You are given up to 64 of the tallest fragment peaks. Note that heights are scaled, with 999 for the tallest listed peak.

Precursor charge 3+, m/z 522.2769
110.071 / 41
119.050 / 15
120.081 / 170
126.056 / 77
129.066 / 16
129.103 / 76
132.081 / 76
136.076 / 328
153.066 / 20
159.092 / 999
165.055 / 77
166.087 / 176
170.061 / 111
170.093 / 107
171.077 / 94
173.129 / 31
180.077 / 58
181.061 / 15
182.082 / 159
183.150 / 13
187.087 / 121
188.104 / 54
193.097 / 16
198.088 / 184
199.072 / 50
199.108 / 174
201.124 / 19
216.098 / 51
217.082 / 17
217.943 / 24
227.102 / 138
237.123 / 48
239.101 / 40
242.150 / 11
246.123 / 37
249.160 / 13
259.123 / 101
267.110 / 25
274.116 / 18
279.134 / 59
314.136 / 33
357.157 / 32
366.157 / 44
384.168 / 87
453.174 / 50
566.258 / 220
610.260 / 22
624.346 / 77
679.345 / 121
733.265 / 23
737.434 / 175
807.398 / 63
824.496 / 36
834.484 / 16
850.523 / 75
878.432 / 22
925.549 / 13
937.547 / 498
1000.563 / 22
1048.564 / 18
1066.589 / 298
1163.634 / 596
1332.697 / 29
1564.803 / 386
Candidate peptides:
  QSWPESLIRKTGY (confidence 99%)
Modified residues: none
Formula: C71H109N19O21
Calculated monoisotopic mass: 1563.8045 Da
Mass error: +2.8 ppm
Share of listed intensity explained: 67%
Cleavages seen: 9 of 12
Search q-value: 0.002
Source protein: Cyclin-A2 (CCNA2, P20248)
Protein positions: 370-382
Observed mass: 1563.809 Da
Stretches of unproven order: Q1-S2, R9-T11
Interpreted peaks: 159.092 = Imm-W, 1163.634 = y10, 937.547 = y8, 1564.803 = precursor, 136.076 = Imm-Y, 1066.589 = y9, 198.088 = b2-18, 737.434 = y6, 199.108 = internal-PE-28, 182.082 = y1, 227.102 = internal-PE, 384.168 = b3-18, 624.346 = y5, 850.523 = y7, 188.104 = a2, 216.098 = b2, 199.072 = b2-17, 239.101 = y2, 246.123 = internal-SW-28, 314.136 = internal-PES, 173.129 = internal-SL-28, 1332.697 = y11-17, 610.260 = b5-18, 201.124 = internal-SL, 274.116 = internal-SW, 1048.564 = y9-18, 217.082 = internal-ES

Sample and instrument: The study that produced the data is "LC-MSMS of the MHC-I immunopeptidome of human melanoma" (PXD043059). Sample from Homo sapiens. Recorded for this sample: extract: MHC class I immunoprecipitated peptides. Data were acquired on peptides that had not been treated with a protease. Instrument for these spectra: orbitrap.